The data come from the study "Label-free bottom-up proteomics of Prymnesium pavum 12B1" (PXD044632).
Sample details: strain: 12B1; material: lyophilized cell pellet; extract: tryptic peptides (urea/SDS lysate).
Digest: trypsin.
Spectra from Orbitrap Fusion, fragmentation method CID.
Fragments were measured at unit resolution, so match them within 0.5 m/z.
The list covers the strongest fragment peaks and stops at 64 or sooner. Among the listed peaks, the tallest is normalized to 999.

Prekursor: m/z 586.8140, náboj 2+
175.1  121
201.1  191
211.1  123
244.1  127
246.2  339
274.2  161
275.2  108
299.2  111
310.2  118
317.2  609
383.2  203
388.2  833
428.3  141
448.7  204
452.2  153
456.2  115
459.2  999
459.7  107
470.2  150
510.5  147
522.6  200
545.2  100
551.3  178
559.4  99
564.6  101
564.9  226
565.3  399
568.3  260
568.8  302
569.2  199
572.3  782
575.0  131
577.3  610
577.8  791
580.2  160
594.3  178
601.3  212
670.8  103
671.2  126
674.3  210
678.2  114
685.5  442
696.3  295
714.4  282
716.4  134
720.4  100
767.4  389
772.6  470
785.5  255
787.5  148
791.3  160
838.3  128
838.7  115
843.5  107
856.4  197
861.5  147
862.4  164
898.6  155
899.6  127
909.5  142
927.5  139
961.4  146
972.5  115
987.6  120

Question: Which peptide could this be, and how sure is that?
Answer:
1. EAEASLLAAAAR, probability 0.99

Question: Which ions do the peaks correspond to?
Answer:
175.1  y(1)
201.1  b(2)
246.2  y(2)
299.2  y(3)-H2O
317.2  y(3)
383.2  b(4)-H2O
388.2  y(4)
459.2  y(5)
470.2  b(5)-H2O
572.3  y(6)
577.8  parent-H2O²⁺
601.3  b(6)
685.5  y(7)
696.3  b(7)-H2O
714.4  b(7)
767.4  b(8)-H2O
772.6  y(8)
785.5  b(8)
843.5  y(9)
856.4  b(9)
909.5  b(10)-H2O
927.5  b(10)
972.5  y(10)

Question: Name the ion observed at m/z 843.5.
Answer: The peak at m/z 843.5 is y(9): the last 9 residues (ASLLAAAAR), charge 1+.

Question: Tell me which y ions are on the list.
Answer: y1, y2, y3, y4, y5, y6, y7, y8, y9 and y10.

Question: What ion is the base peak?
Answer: That peak, m/z 459.2, is y(5): the last 5 residues (AAAAR), charge 1+.

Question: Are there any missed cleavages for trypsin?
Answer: No.